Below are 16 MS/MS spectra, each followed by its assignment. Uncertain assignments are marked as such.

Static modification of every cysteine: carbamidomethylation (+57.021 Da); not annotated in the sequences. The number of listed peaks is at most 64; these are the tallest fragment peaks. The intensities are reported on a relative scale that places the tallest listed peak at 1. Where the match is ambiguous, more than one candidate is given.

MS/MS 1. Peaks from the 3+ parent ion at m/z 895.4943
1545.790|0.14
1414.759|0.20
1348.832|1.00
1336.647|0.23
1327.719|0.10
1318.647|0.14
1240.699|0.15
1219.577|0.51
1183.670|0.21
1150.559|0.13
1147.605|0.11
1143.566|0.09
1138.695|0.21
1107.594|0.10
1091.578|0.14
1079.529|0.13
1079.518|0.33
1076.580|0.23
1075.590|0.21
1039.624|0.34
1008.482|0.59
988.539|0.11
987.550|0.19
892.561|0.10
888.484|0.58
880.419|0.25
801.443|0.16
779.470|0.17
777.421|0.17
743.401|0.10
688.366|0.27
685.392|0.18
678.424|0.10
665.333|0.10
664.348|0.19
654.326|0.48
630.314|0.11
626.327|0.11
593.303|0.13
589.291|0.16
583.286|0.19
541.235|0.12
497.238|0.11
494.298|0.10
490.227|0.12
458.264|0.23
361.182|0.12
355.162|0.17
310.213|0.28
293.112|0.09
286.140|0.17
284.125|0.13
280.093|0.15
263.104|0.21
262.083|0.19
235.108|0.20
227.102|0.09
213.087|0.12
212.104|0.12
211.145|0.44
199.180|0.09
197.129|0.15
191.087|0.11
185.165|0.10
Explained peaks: 494.298: y4, 678.424: y6, 779.470: y7, 892.561: y8, 1039.624: y9, 1138.695: y10, 1348.832: y12, 211.145: b2, 583.286: b5, 654.326: b6, 880.419: b8, 1008.482: b9, 1079.518: b10, 1150.559: b11, 1336.647: b13, 1219.577: b12-H2O, 1318.647: b13-H2O, 197.129: internal-VP, 227.102: internal-PE, 235.108: internal-YA, 284.125: internal-PEG, 310.213: internal-VPL, 355.162: internal-PEQ, 497.238: internal-PEQAA
Peptide call: IPEGWAPEQAASVPLVFLTALYALK
Probability: 98%
Close rivals: none in contention
Error: -0.5 ppm; Intensity explained: 51%; Bonds covered: 14 of 24; Order taken from the database: I1-P2, E3-W5, P7-E8, S12-V13, P14-L15, A20-L21, Y22-K25

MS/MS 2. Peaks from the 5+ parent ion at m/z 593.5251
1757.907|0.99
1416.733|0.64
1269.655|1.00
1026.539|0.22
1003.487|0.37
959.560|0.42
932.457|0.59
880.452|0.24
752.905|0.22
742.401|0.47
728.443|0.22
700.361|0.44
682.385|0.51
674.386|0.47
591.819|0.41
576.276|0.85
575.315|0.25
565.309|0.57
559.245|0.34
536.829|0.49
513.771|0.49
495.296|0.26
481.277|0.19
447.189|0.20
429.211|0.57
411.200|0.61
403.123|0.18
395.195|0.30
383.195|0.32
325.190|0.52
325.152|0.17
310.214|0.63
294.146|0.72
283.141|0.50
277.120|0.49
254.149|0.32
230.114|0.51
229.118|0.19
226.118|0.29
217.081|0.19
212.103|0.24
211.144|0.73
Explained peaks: 1026.539: y10, 513.771: y10++, 591.819: y12++, 1269.655: y13, 1416.733: y14, 1757.907: y19, 742.401: y24+++, 700.361: y14-NH3++, 383.195: internal-PGLD
Peptide call: AALPGLDTVVVAVGGGGLFSGVAAAAHHHGVR
Probability: 60%
Close rivals: none in contention

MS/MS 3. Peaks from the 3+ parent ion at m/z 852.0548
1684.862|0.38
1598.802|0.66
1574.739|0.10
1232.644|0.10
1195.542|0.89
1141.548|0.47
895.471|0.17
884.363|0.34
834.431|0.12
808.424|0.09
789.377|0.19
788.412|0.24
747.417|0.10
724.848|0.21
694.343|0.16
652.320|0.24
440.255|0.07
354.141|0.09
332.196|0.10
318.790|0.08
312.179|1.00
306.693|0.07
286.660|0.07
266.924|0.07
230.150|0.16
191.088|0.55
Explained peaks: 312.179: y2, 652.320: y6, 789.377: y7, 1195.542: y11, 724.848: y14++, 354.141: b3
Peptide call: TDHSHGTTTPAPGVPGHDHGPADHR
Probability: 90%
Close rivals: none in contention
Error: -2.7 ppm; Intensity explained: 39%; Bonds covered: 6 of 24; Order taken from the database: T1-H3, S4-A11, P12-V14, P15-D18, G20-D23, H24-R25

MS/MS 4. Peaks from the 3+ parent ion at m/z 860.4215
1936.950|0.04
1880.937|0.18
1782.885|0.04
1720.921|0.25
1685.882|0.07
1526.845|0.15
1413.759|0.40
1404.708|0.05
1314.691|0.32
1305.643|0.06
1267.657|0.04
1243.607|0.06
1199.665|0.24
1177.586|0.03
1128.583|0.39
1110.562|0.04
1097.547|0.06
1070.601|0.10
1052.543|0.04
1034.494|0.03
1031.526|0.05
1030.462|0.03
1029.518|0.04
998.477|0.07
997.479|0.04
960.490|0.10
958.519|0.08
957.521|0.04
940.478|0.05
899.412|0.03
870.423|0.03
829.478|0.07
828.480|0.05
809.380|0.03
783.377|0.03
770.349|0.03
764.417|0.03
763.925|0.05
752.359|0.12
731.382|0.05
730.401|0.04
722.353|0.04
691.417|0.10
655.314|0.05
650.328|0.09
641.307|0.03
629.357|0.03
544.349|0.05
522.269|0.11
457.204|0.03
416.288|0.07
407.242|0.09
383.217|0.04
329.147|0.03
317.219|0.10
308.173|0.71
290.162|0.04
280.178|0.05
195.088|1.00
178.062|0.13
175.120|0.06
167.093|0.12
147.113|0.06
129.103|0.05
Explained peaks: 175.120: y1, 383.217: y3, 629.357: y5, 730.401: y6, 960.490: y8, 1031.526: y9, 1128.583: y10, 1243.607: y11, 1782.885: y18, 940.478: y19++, 1936.950: y20, 1110.562: y10-H2O, 329.147: b4-H2O, 457.204: b6-H2O
Peptide call: SGTTAGPAGPPAGGGSLDPATETFVAHR
Probability: 90%
Close rivals: none in contention
Error: +0.6 ppm; Intensity explained: 15%; Bonds covered: 11 of 27; Order taken from the database: S1-A8, P11-L17, T21-E22, F24-V25, A26-H27

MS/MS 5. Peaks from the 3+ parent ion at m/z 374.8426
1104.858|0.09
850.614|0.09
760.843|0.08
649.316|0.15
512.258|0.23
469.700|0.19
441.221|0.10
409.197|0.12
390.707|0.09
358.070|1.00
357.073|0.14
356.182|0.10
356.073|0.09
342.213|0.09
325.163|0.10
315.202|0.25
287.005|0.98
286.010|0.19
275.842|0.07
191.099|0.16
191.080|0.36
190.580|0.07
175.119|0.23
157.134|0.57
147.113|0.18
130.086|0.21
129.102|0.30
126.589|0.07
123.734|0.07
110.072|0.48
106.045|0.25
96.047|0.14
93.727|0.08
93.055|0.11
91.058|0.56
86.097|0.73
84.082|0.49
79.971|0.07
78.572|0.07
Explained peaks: 175.119: y1, 441.221: y3, 512.258: y4, 649.316: y5, 325.163: y5++, 469.700: y7++, 157.134: a2, 86.097: Imm-L/I, 110.072: Imm-H
Peptide call: AICEHAHER
Probability: 99%
Close rivals: none in contention
Error: +2.1 ppm; Intensity explained: 30%; Bonds covered: 5 of 8; Order taken from the database: A1-I2, C3-E4, H7-E8

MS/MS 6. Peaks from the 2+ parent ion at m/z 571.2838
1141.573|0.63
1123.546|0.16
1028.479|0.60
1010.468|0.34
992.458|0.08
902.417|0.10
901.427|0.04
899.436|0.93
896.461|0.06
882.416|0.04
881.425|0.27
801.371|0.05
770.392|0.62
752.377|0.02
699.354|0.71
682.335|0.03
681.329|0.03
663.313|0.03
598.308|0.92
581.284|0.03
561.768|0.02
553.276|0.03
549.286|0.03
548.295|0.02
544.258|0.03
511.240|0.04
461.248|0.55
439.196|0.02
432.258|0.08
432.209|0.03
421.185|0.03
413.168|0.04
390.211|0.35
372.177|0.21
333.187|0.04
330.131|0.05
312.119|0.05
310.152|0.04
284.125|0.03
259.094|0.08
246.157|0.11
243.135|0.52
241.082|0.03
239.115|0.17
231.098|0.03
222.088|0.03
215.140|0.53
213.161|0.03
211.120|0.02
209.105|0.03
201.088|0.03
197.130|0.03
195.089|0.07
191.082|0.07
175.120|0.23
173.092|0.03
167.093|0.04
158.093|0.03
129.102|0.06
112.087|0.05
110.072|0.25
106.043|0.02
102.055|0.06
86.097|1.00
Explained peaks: 175.120: y1, 246.157: y2, 333.187: y3, 390.211: y4, 461.248: y5, 598.308: y6, 699.354: y7, 770.392: y8, 899.436: y9, 1028.479: y10, 243.135: b2, 372.177: b3, 544.258: b5, 158.093: y1-NH3, 581.284: y6-NH3, 682.335: y7-NH3, 752.377: y8-H2O, 881.425: y9-H2O, 882.416: y9-NH3, 1010.468: y10-H2O, 663.313: b6-H2O, 215.140: a2, 173.092: internal-AT, 201.088: internal-EA, 209.105: internal-HA, 211.120: internal-TH-CO, 231.098: internal-EE-CO, 239.115: internal-TH, 241.082: internal-EE-H2O, 259.094: internal-EE, 310.152: internal-ATH, 312.119: internal-EEA-H2O, 330.131: internal-EEA, 439.196: internal-EATH, 86.097: Imm-L/I, 102.055: Imm-E, 110.072: Imm-H, 112.087: Imm-R-NH3
Peptide call: IEEATHAGSAR
Probability: 99%
Close rivals: none in contention
Error: +0.6 ppm; Intensity explained: 83%; Bonds covered: 10 of 10; Order taken from the database: none

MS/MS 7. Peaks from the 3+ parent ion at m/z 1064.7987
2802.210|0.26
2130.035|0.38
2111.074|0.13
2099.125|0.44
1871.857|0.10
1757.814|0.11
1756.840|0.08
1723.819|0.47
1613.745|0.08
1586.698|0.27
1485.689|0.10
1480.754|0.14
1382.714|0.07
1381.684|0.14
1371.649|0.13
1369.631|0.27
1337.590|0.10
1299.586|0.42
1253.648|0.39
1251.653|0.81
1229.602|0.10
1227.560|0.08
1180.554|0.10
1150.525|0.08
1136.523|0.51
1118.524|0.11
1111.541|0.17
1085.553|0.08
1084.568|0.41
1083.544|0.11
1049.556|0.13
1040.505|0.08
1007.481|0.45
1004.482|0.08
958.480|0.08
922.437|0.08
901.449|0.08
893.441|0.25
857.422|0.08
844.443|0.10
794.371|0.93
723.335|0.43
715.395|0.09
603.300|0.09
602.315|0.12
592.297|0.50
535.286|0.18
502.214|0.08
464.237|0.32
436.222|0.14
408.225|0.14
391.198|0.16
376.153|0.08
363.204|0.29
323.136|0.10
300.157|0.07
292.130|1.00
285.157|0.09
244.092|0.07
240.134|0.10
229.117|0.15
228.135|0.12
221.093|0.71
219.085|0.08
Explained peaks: 464.237: y4, 592.297: y6, 723.335: y7, 794.371: y8, 893.441: y9, 1007.481: y10, 1136.523: y11, 1299.586: y12, 1586.698: y15, 1756.840: y17, 1871.857: y18, 2802.210: y26, 221.093: b2, 292.130: b3, 391.198: b4, 1118.524: y11-H2O, 363.204: a4, 228.135: internal-GAV, 229.117: internal-VE, 244.092: internal-EN, 285.157: internal-NVA, 300.157: internal-AVE, 376.153: internal-VEM[Oxidation]
Peptide call: YGAVEM[Oxidation]LDSMAHDGLTDAYENVAMGASTEK
Probability: 50%
Close rivals: YGAVEMLDSM[Oxidation]AHDGLTDAYENVAMGASTEK (40%)

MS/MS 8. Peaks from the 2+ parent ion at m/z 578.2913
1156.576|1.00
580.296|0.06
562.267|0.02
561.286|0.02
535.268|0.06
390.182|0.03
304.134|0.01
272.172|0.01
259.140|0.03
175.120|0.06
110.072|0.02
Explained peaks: 175.120: y1, 272.172: y2, 110.072: Imm-H
Peptide call: [Acetyl]-TSSASGTIHPR
Probability: 60%
Close rivals: none in contention

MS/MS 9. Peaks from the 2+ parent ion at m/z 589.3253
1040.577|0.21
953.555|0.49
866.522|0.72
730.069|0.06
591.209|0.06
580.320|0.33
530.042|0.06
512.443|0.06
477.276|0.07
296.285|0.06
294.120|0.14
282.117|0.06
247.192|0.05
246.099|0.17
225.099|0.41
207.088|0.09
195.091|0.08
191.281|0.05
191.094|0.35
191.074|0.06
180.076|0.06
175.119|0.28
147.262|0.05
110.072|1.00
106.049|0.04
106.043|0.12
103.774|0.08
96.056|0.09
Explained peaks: 175.119: y1, 866.522: y8, 953.555: y9, 477.276: y9++, 1040.577: y10, 225.099: b2, 207.088: b2-H2O, 294.120: b3-H2O, 580.320: precursor-H2O++, 110.072: Imm-H
Peptide call: HSSPNAKPLAR
Probability: 90%
Close rivals: none in contention
Error: -0.3 ppm; Intensity explained: 71%; Bonds covered: 4 of 10; Order taken from the database: P4-A10

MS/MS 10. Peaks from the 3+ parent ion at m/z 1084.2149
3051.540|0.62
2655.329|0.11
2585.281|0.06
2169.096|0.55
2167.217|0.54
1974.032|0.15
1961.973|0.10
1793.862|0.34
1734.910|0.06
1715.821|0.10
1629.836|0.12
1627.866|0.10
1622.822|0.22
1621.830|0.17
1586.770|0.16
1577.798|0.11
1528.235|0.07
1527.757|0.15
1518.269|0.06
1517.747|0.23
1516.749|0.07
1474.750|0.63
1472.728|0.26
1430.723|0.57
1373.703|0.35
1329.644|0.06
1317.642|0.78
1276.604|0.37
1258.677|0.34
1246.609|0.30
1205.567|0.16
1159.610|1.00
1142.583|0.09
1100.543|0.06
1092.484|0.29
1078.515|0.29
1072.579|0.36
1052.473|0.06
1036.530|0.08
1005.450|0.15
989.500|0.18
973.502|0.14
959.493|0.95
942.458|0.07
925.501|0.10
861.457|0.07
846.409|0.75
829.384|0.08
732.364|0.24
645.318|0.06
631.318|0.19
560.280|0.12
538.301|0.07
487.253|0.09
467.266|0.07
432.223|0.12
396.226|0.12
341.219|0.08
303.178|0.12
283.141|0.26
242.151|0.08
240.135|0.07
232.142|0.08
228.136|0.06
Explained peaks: 232.142: y2, 303.178: y3, 432.223: y4, 560.280: y5, 631.318: y6, 732.364: y7, 846.409: y8, 959.493: y9, 1072.579: y10, 1159.610: y11, 1258.677: y12, 1373.703: y13, 1474.750: y14, 1621.830: y15, 1734.910: y16, 1974.032: y19, 2585.281: y25, 3051.540: y30, 1516.749: b16, 1629.836: b17, 829.384: y8-NH3, 942.458: y9-NH3, 1142.583: y11-NH3, 1517.747: y30-NH3++, 1100.543: b12-NH3, 228.136: internal-LN, 240.135: internal-PAA, 242.151: internal-QI, 283.141: internal-QPG, 341.219: internal-ILN, 396.226: internal-PGQI, 467.266: internal-PGQIA, 538.301: internal-PGQIAA, 1622.822: y15 M+1
Peptide call: AQPGQIAAVSHGCPAALFTDVSILNTAQEAGR
Probability: 98%
Close rivals: none in contention
Error: +0.9 ppm; Intensity explained: 56%; Bonds covered: 18 of 31; Order taken from the database: A1-Q2, P3-A7, A8-C13, P14-A16, G31-R32

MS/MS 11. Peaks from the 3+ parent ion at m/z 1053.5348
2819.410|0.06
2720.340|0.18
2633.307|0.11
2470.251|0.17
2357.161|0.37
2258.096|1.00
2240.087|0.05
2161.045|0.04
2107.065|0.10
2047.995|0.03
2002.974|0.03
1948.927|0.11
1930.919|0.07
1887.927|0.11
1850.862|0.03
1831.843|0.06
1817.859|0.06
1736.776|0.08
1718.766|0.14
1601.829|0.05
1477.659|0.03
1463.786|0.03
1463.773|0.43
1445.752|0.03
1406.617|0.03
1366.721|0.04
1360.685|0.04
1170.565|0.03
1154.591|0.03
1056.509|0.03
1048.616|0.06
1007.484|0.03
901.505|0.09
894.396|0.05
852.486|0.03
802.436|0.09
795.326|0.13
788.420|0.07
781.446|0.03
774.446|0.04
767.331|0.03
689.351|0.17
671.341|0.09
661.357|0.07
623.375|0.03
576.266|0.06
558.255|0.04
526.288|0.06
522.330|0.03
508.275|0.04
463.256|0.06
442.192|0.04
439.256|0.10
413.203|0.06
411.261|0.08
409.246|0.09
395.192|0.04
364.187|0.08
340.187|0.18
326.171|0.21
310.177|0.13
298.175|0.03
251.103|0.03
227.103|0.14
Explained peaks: 310.177: y2, 409.246: y3, 522.330: y4, 623.375: y5, 781.446: y7, 852.486: y8, 1366.721: y14, 1463.773: y15, 2002.974: y20, 2161.045: y22, 2258.096: y23, 2357.161: y24, 2470.251: y25, 2633.307: y26, 2720.340: y27, 1360.685: y27++, 2819.410: y28, 340.187: b3, 439.256: b4, 526.288: b5, 689.351: b6, 802.436: b7, 901.505: b8, 2240.087: y23-H2O, 1170.565: y24-NH3++, 508.275: b5-H2O, 671.341: b6-H2O, 411.261: a4, 661.357: a6, 774.446: a7, 227.103: internal-PE, 251.103: internal-SY, 326.171: internal-PEV, 364.187: internal-SYI, 413.203: internal-PEVS, 442.192: internal-PSAAD, 463.256: internal-VSYI, 576.266: internal-PEVSY
Peptide call: LPEVSYIVPSAADSEHPGSSSPVASATIVYK
Probability: 99%
Close rivals: none in contention
Error: +0.2 ppm; Intensity explained: 75%; Bonds covered: 16 of 30; Order taken from the database: L1-E3, S10-A11, A12-H16, G18-V23, S25-A26, Y30-K31

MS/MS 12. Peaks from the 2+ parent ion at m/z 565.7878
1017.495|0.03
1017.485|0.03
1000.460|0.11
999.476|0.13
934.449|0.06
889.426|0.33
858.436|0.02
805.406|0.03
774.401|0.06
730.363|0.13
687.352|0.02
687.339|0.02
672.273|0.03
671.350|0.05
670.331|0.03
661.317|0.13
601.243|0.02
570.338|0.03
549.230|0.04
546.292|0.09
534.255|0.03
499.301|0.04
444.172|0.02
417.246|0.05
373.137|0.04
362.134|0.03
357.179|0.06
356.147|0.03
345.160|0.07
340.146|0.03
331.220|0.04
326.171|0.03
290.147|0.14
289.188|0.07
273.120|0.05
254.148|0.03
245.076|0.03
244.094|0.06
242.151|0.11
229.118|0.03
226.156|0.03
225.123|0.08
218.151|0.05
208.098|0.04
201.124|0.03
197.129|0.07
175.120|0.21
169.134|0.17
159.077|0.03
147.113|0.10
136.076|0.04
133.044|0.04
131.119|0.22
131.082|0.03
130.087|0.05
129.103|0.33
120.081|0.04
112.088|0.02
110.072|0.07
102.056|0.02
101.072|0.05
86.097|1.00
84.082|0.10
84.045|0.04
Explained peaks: 147.113: y1, 218.151: y2, 289.188: y3, 417.246: y4, 546.292: y5, 661.317: y6, 774.401: y7, 889.426: y8, 1017.485: y9, 242.151: b2, 357.179: b3, 129.103: y1-H2O, 130.087: y1-NH3, 201.124: y2-NH3, 999.476: y9-H2O, 1000.460: y9-NH3, 225.123: b2-NH3, 229.118: internal-DI, 244.094: internal-QD, 245.076: internal-DE, 373.137: internal-DEQ, 444.172: internal-DEQA, 84.045: Imm-E-H2O, 84.082: Imm-K-NH3, 86.097: Imm-L/I, 101.072: Imm-Q, 102.056: Imm-E
Peptide call: IQDIDEQAAK
Probability: 99%
Close rivals: none in contention
Error: -0.4 ppm; Intensity explained: 61%; Bonds covered: 9 of 9; Order taken from the database: none

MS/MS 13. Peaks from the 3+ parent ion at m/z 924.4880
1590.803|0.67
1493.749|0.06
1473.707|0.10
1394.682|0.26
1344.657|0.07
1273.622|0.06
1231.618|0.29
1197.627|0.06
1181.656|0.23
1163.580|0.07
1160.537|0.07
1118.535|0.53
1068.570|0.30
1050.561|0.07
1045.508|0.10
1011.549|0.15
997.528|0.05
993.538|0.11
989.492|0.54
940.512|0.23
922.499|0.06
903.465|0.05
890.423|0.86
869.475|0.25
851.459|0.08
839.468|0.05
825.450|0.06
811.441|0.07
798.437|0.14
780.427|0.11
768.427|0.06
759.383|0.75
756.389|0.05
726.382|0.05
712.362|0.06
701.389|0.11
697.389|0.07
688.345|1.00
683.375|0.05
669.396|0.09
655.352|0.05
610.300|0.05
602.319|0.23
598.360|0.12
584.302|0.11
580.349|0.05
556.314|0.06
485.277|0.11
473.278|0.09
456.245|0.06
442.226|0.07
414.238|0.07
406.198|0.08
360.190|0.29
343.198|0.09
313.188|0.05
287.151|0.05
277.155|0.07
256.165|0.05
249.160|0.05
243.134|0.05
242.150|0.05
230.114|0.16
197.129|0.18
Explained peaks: 688.345: y6, 759.383: y7, 890.423: y8, 989.492: y9, 1118.535: y10, 1231.618: y11, 1394.682: y12, 1493.749: y13, 1590.803: y14, 230.114: b2, 343.198: b3, 414.238: b4, 485.277: b5, 598.360: b6, 669.396: b7, 798.437: b8, 869.475: b9, 940.512: b10, 1011.549: b11, 1068.570: b12, 1181.656: b13, 580.349: b6-H2O, 780.427: b8-H2O, 851.459: b9-H2O, 922.499: b10-H2O, 993.538: b11-H2O, 1050.561: b12-H2O, 197.129: internal-PV, 242.150: internal-QL, 243.134: internal-LE, 249.160: internal-YL-CO, 256.165: internal-LAA, 277.155: internal-YL, 313.188: internal-QLA, 360.190: internal-PVY, 406.198: internal-YLE, 473.278: internal-LPVY, 602.319: internal-PVYLE, 701.389: internal-PVYLEV
Peptide call: TQLAALAEAAAGLPVYLEVMAPMVADR
Probability: 99%
Close rivals: none in contention
Error: +0.9 ppm; Intensity explained: 84%; Bonds covered: 20 of 26; Order taken from the database: T1-Q2, P22-R27

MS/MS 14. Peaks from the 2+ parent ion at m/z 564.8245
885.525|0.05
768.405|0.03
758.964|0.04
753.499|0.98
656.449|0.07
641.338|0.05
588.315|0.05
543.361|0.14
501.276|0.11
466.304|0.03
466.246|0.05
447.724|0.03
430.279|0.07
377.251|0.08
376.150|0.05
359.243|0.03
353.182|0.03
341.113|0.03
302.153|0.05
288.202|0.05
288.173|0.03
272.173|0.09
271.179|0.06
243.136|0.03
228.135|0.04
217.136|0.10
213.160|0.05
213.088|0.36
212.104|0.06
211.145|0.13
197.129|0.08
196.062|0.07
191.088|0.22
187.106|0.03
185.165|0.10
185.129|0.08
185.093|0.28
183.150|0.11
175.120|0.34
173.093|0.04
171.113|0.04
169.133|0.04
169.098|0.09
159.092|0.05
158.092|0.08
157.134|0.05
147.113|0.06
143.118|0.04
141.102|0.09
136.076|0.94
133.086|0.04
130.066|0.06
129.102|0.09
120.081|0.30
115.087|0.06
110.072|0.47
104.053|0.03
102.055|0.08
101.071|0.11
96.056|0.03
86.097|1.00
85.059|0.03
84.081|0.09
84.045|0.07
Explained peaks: 175.120: y1, 288.202: y2, 359.243: y3, 430.279: y4, 543.361: y5, 656.449: y6, 753.499: y7, 377.251: y7++, 213.088: b2, 376.150: b3, 158.092: y1-NH3, 271.179: y2-NH3, 185.093: a2, 157.134: internal-LA-CO, 183.150: internal-PL-CO, 185.129: internal-LA, 211.145: internal-PL, 466.304: internal-PLLAA, 86.097: Imm-L/I, 136.076: Imm-Y
Peptide call: DPYPLLAALR
Probability: 99%
Close rivals: none in contention
Error: +0.5 ppm; Intensity explained: 60%; Bonds covered: 8 of 9; Order taken from the database: D1-P2

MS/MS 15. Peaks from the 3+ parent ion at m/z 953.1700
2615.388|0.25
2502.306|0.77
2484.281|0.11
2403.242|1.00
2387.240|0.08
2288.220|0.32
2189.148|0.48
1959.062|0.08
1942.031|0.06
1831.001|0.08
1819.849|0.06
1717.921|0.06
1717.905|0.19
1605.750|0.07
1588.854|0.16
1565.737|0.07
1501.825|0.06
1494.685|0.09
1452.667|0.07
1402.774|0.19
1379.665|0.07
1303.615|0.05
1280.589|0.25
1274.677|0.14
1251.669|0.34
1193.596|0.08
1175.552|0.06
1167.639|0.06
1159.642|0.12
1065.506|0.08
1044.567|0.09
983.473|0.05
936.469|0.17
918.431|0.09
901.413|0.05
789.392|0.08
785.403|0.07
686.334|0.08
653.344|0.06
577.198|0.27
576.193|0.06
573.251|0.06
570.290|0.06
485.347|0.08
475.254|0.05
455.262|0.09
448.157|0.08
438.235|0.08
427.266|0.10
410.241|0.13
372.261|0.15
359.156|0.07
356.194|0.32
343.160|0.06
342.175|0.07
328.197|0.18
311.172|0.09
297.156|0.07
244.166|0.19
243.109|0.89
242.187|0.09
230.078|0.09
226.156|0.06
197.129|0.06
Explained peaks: 244.166: y2, 372.261: y3, 485.347: y4, 1159.642: y10, 1274.677: y11, 1402.774: y12, 1717.905: y15, 1831.001: y16, 1959.062: y17, 2189.148: y19, 2288.220: y20, 2403.242: y21, 2502.306: y22, 1251.669: y22++, 2615.388: y23, 243.109: b3, 356.194: b4, 455.262: b5, 570.290: b6, 226.156: y2-H2O, 1942.031: y17-NH3, 438.235: b5-NH3, 328.197: a4, 427.266: a5, 242.187: internal-LK, 359.156: internal-TEQ
Peptide call: GGQIVDVTEQIESVKDDFNQAVLKPK
Probability: 99%
Close rivals: none in contention
Error: +0.4 ppm; Intensity explained: 66%; Bonds covered: 14 of 25; Order taken from the database: G1-Q3, T8-E9, E12-V14, D17-V22, P25-K26

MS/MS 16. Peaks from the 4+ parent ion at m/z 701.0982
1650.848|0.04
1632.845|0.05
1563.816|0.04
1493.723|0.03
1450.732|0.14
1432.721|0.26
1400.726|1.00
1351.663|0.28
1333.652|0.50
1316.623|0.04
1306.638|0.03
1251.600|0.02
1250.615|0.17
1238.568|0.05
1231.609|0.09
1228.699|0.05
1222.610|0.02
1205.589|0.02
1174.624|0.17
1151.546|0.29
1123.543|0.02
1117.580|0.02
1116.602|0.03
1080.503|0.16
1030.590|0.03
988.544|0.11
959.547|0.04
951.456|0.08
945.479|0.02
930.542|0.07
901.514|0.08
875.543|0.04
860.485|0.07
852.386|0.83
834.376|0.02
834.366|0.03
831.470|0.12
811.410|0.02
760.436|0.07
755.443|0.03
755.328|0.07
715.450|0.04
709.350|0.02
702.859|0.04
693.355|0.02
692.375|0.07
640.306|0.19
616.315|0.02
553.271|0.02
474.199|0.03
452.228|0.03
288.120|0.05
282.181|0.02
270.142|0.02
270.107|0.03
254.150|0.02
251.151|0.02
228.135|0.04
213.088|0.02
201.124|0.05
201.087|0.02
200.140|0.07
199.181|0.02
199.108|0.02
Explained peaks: 452.228: y4, 553.271: y5, 640.306: y6, 755.328: y7, 852.386: y8, 951.456: y9, 1238.568: y12, 1080.503: b11, 1151.546: b12, 1250.615: b13, 1351.663: b14, 1450.732: b15, 1563.816: b16, 1650.848: b17, 834.376: y8-H2O, 282.181: b3-NH3, 199.108: b4-NH3++, 1333.652: b14-H2O, 1432.721: b15-H2O, 1632.845: b17-H2O, 201.087: internal-AE, 201.124: internal-VT, 213.088: internal-PD, 270.107: internal-SAE-H2O, 288.120: internal-SAE
Peptide call: KLGDTHAADGNAVTVLSAEVPDSTGYGR
Probability: 90%
Close rivals: none in contention
Error: +0.3 ppm; Intensity explained: 56%; Bonds covered: 13 of 27; Order taken from the database: K1-N11, A18-E19, G25-R28

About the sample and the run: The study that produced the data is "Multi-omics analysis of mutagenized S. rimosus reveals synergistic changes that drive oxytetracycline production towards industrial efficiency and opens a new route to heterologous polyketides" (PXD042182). The sample derives from Streptomyces rimosus subsp. rimosus. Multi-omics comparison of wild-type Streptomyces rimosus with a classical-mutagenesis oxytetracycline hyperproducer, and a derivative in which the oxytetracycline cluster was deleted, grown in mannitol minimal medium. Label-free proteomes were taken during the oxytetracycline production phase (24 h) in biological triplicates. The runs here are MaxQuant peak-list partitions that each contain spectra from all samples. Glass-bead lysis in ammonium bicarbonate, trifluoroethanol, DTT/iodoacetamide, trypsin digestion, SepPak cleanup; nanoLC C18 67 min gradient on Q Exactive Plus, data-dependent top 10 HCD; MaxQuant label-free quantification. The protein sample was treated with trypsin for digestion. Peaks come from MaxQuant's processed lists, in which most multiply charged fragments are given as 1+.